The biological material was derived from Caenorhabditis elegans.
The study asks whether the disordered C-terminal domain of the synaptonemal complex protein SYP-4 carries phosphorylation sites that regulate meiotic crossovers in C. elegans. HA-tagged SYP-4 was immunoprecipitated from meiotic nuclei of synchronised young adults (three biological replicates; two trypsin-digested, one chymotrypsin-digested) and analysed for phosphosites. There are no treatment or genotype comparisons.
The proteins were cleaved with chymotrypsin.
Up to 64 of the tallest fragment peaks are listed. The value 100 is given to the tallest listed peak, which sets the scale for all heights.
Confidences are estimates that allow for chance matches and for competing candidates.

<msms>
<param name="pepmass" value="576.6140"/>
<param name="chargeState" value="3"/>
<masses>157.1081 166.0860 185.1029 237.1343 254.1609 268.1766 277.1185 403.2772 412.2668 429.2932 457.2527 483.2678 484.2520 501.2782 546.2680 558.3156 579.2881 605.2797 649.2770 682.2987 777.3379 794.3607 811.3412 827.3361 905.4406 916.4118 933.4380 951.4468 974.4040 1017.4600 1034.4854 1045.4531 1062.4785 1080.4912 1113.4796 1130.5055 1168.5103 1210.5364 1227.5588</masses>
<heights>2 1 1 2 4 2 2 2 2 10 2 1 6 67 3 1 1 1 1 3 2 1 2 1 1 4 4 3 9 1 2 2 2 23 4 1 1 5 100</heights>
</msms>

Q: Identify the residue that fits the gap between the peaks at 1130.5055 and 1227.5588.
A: Peak-to-peak difference 97.0533; matches proline (P), residue mass 97.0528.

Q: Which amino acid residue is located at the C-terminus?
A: F, that is, phenylalanine.

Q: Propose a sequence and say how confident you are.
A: RKTDPRYECQREF
Est. probability: 99%
Other candidates: nothing close

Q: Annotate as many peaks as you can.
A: [(166.0860, "y1"), (579.2881, "y4"), (682.2987, "y5"), (811.3412, "y6"), (974.4040, "y7"), (1130.5055, "y8"), (1227.5588, "y9"), (501.2782, "b4"), (277.1185, "y2-H2O"), (1113.4796, "y8-NH3"), (1210.5364, "y9-NH3"), (605.2797, "y9-H2O 2+"), (268.1766, "b2-NH3"), (483.2678, "b4-H2O"), (484.2520, "b4-NH3"), (254.1609, "int(PR)"), (546.2680, "int(PRYE)"), (649.2770, "int(PRYEC)"), (777.3379, "int(PRYECQ)")]

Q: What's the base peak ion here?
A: m/z 1227.5588 represents y9, namely the last 9 residues (PRYECQREF), charge 1+.

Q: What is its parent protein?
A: Probable citrate synthase, mitochondrial (cts-1, P34575), residues 353 to 365.